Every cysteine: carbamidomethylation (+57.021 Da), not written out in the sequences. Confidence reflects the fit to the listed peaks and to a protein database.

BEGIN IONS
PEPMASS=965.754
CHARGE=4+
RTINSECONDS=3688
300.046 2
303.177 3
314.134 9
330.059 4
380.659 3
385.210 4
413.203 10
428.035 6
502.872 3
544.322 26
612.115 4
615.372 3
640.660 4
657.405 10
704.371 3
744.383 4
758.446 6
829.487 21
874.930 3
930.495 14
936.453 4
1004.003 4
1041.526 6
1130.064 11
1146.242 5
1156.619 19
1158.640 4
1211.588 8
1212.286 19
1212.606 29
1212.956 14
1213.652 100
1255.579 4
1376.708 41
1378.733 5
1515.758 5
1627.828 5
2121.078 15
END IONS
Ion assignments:
- 1213.652: y13
- 1376.708: y14
- 544.322: y6
- 829.487: y9
- 1156.619: y12
- 657.405: y7
- 413.203: PTDV internal
- 314.134: PTD internal
- 758.446: y8
- 1627.828: y16
- 303.177: y3
Possible peptides:
1. IIPTDVIAFRKMYGHTEFINHYGPTEATIGAIAGR, 0.45
2. IIPTDVLAFRKMYGHTEFINHYGPTEATIGAIAGR, 0.45
Leucine and isoleucine cannot be told apart here.

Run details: Experimental condition: organism: Bacillus sp. The proteins had been digested by trypsin.